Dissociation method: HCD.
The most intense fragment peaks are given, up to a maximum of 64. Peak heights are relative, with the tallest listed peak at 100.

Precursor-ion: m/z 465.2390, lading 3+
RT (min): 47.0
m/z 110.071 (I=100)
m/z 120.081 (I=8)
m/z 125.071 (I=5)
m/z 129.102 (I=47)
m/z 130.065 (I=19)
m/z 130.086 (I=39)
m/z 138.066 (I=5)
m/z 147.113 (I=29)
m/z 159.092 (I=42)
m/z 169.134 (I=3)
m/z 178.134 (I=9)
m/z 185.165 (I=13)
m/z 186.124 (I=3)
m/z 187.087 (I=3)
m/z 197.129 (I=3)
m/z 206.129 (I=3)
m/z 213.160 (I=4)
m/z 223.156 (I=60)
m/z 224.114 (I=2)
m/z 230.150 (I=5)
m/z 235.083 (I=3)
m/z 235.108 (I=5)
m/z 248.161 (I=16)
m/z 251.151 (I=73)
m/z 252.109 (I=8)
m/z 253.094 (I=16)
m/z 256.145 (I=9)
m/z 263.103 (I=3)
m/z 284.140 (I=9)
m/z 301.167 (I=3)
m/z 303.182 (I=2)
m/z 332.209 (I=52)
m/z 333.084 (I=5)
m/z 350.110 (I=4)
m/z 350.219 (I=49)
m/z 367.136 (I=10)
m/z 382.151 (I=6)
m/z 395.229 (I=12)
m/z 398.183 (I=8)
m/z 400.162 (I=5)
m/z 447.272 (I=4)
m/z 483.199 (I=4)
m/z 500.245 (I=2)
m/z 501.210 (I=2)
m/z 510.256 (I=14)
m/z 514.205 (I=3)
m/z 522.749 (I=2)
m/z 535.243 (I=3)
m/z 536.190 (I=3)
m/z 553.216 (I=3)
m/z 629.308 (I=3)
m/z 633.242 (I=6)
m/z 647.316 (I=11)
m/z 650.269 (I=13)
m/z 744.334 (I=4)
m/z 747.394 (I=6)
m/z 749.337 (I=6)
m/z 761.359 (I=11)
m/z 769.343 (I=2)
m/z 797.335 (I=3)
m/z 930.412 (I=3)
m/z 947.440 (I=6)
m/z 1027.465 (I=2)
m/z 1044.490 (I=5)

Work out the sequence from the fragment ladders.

Precursor record: m/z 465.2390 | charge 3+ | neutral mass 1392.695 Da.

Here is the y series, read from the C-terminus and starting from water plus a proton (19.018):
y1 147.113: +128.095 = K
y2 248.161: +101.048 = T
y3 395.229: +147.068 = F
y4 510.256: +115.027 = D
y5 647.316: +137.060 = H
y6 761.359: +114.043 = N
y7 947.440: +186.081 = W
y8 1044.490: +97.050 = P
MH+ - last y ion: 349.21 = unidentified residues

b series, N-terminal residue first, counted from a proton (1.007):
b2 251.151: +250.144 = perhaps H + L/I (order unknown)
b3 350.219: +99.068 = V
b4 447.272: +97.053 = P
b6 747.394: +300.122 = perhaps H + Y, or N + W (order unknown)

Partial sequence: (250.144 Da)VPWNHDFTK.

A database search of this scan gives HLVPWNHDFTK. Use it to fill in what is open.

- HL: calculated 250.143, observed 250.144
Calculated mass 1392.694 Da; observed 1392.695 Da.

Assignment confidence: 0.99
Ions assigned: {"110.07": "imm. H", "120.08": "imm. F", "129.10": "y_1-H2O", "130.09": "y_1-NH3", "147.11": "y_1", "159.09": "imm. W", "169.13": "int VP-CO", "185.17": "int LV-CO", "197.13": "int VP", "213.16": "int LV", "223.16": "a_2", "224.11": "int NH-CO", "230.15": "y_2-H2O", "235.11": "int DF-CO", "248.16": "y_2", "251.15": "b_2", "252.11": "int NH", "253.09": "int HD", "256.15": "int PW-CO", "263.10": "int DF", "284.14": "int PW", "332.21": "b_3-H2O", "350.22": "b_3", "367.14": "int NHD", "395.23": "y_3", "398.18": "int PWN", "400.16": "int HDF", "447.27": "b_4", "500.25": "b_8²⁺", "501.21": "int HDFT", "510.26": "y_4", "514.21": "int NHDF", "522.75": "y_8²⁺", "535.24": "int PWNH", "553.22": "int WNHD", "629.31": "y_5-H2O", "647.32": "y_5", "650.27": "int PWNHD", "744.33": "y_6-NH3", "747.39": "b_6", "761.36": "y_6", "797.34": "int PWNHDF", "930.41": "y_7-NH3", "947.44": "y_7", "1027.47": "y_8-NH3", "1044.49": "y_8"}